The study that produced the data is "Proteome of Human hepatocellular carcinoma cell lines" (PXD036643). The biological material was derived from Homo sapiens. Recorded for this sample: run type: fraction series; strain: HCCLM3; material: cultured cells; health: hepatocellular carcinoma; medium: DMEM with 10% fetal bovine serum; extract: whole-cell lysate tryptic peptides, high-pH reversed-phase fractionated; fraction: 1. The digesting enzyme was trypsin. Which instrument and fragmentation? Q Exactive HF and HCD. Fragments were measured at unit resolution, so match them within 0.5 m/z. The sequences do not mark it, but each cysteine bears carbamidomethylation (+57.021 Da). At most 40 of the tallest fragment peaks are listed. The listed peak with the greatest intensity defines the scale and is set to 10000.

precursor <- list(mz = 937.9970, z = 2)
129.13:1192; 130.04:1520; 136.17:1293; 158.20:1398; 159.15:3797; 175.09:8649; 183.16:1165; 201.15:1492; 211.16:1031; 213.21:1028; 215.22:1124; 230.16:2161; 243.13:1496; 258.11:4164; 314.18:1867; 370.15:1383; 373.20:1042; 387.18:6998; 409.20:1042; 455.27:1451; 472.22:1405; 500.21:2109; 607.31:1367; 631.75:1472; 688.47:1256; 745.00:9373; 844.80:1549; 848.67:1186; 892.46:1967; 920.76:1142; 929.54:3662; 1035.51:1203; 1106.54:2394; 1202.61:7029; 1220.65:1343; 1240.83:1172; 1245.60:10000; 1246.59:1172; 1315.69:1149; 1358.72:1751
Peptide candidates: unassigned
Observed mass: 1873.979 Da